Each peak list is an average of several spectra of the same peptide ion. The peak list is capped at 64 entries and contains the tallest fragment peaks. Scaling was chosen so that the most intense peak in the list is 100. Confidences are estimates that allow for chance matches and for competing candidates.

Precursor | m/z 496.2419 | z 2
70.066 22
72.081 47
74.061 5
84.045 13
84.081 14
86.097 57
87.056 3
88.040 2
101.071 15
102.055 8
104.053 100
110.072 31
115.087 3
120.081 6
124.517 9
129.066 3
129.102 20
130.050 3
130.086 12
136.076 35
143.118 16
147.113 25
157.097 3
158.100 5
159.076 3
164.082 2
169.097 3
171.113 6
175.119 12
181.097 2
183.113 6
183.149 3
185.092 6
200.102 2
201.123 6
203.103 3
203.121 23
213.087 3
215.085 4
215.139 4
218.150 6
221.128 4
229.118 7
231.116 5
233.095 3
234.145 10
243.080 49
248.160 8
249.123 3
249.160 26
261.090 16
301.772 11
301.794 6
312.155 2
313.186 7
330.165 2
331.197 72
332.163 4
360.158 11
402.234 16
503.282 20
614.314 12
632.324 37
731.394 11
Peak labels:
y(1): 147.113
y(2): 234.145
y(3): 331.197
y(4): 402.234
y(5): 503.282
y(6): 632.324
y(7): 731.394
b(1): 130.050
b(2): 261.090
b(3): 360.158
y(1)-H2O: 129.102
y(1)-NH3: 130.086
y(3)-H2O: 313.186
y(6)-H2O: 614.314
b(2)-H2O: 243.080
a(1): 102.055
a(2): 233.095
a(3): 332.163
internal-PS-CO: 157.097
internal-AP: 169.097
internal-PS: 185.092
internal-VE-CO: 201.123
internal-MV-CO: 203.121
internal-VE: 229.118
internal-MV: 231.116
internal-VET-H2O: 312.155
internal-VET: 330.165
imm. P: 70.066
imm. V: 72.081
imm. T: 74.061
imm. E-H2O: 84.045
imm. K-NH3: 84.081
imm. M: 104.053
What it could be:
- [Acetyl]-SMVETAPSK - very high, 99%
PTMs: acetylation on the N-terminus
Cleavages seen: 8 of 8
Protein: Phosphate import ATP-binding protein PstB (pstB, P0AAH0)
Species: Escherichia coli

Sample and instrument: Sample species: Escherichia coli. Fragmentation technique: HCD.